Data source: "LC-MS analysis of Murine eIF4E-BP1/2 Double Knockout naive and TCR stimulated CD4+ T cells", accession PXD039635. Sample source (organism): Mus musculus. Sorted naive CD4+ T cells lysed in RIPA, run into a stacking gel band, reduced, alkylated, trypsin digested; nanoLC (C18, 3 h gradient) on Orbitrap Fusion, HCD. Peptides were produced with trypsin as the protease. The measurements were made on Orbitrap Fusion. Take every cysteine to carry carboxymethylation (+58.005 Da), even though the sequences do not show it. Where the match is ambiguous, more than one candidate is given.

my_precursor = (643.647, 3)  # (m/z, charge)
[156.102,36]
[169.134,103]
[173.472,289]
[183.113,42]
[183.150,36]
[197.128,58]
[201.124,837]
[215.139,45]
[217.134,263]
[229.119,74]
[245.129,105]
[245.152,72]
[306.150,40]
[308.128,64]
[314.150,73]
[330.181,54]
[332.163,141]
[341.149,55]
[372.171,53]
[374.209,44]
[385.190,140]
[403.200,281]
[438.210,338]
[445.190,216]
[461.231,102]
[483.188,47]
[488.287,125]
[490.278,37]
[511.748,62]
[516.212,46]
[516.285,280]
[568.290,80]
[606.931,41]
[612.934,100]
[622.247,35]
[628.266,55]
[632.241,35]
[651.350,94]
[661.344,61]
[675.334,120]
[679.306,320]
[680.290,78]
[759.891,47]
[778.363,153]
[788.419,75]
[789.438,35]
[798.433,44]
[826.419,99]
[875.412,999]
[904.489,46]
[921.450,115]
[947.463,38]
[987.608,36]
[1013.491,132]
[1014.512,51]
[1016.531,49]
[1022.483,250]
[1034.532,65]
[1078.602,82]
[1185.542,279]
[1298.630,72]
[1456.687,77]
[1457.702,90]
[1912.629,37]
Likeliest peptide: DIPFSAIYFPVYAHCK (confident)
Modifications: only the fixed ones; Chemical formula: C93H129N19O24S; Bond coverage: 9 of 15; Protein match: Electrogenic aspartate/glutamate antiporter SLC25A12, mitochondrial (Slc25a12, Q8BH59); Taxon: Mus musculus; Observed mass: 1927.919 Da; Residues the ladder does not order: D1-I2, P3-F4, S5-A6, V11-A13, C15-K16
Peak annotations: 308.13 [y2]; 445.19 [y3]; 778.36 [y6]; 875.41 [y7]; 438.21 [y7++]; 1022.48 [y8]; 511.75 [y8++]; 1185.54 [y9]; 1298.63 [y10]; 1456.69 [y12]; 229.12 [b2]; 201.12 [a2]; 169.13 [internal PV-CO]; 197.13 [internal PV]; 217.13 [internal PF-CO]; 245.13 [internal PF]; 314.15 [internal PFS-H2O]; 332.16 [internal PFS]; 372.17 [internal YAH]; 403.20 [internal PFSA]; 516.29 [internal PFSAI]; 568.29 [internal PVYAH]; 1457.70 [y12 isotope]